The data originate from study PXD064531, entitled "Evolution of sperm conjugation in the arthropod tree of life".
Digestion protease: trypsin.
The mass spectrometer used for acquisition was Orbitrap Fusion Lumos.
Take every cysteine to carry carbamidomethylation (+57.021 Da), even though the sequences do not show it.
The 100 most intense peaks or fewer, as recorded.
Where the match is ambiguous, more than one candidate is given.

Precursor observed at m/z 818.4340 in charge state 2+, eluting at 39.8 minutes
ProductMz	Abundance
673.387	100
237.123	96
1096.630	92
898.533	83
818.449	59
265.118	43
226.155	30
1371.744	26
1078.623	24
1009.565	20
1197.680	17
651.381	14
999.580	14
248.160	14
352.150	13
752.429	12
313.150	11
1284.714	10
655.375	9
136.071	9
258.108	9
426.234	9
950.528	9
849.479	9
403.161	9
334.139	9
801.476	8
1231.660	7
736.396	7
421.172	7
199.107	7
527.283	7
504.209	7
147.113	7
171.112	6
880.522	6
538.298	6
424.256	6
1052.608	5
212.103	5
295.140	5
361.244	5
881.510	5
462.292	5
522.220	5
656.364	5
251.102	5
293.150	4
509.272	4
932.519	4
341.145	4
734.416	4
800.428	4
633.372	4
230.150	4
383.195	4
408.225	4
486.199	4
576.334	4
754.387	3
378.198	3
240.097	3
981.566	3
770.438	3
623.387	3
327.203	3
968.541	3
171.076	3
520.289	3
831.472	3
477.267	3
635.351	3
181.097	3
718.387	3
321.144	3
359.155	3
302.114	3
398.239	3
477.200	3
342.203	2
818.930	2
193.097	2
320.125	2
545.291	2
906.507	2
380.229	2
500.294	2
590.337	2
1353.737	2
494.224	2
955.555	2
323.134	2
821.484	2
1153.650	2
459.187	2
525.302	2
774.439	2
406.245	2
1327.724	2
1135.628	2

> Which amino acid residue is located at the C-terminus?
That is lysine (K).

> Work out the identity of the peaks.
147.113	y1 +K
248.160	y2 +T
361.244	y3 +L
462.292	y4 +T
576.334	y5 +N
673.387	y6 +P
801.476	y7 +K
898.533	y8 +P
999.580	y9 +T
500.294	y9++
1096.630	y10 +P
1197.680	y11 +T
1284.714	y12 +S
1371.744	y13 +S
265.118	b2 +TY
352.150	b3 +S
230.150	y2-H2O
655.375	y6-H2O
656.364	y6-NH3
880.522	y8-H2O
881.510	y8-NH3
981.566	y9-H2O
1078.623	y10-H2O
590.337	y11-H2O++
1353.737	y13-H2O
334.139	b3-H2O
421.172	b4-H2O
522.220	b5-H2O
237.123	a2
171.112	int. TP-CO
181.097	int. TP-H2O
199.107	int. TP
212.103	int. PN
226.155	int. PK
251.102	int. YS
295.140	int. PNT-H2O
313.150	int. PNT
327.203	int. TPK
424.256	int. PTPK
426.234	int. PNTL
527.283	int. PNTLT
538.298	int. PKPNT
635.351	int. PTPKPN
651.381	int. PKPNTL

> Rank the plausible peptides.
TYSSTPTPKPNTLTK (0.99)